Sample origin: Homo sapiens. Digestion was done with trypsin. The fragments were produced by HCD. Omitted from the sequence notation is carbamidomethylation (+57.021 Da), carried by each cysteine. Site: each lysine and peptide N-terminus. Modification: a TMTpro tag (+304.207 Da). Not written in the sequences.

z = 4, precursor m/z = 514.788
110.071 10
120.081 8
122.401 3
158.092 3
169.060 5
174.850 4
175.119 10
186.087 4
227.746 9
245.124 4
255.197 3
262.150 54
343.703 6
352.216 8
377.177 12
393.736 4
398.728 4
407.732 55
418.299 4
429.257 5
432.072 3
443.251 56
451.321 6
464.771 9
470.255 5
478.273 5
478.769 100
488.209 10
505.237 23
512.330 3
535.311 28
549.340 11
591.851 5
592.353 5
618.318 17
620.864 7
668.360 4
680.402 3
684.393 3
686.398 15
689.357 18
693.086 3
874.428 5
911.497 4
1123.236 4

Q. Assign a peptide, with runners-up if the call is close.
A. LMHQAALLGQALQDSR (very strong)

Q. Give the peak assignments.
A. 478.769 b(6)^2, 443.251 b(5)^2, 407.732 b(4)^2, 262.150 y(2), 535.311 b(7)^2, 505.237 y(4), 689.357 y(6), 618.318 y(5), 686.398 b(3), 377.177 y(3), 549.340 b(2), 110.071 H immonium, 175.119 y(1), 488.209 y(4)-NH3, 343.703 b(3)^2, 591.851 b(8)^2, 592.353 b(8)^2 13C, 470.255 b(6)-NH3^2, 186.087 internal GQ, 418.299 b(1), 245.124 y(2)-NH3, 398.728 b(4)-H2O^2, 684.393 b(10)^2, 158.092 y(1)-NH3

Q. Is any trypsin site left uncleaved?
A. No, none.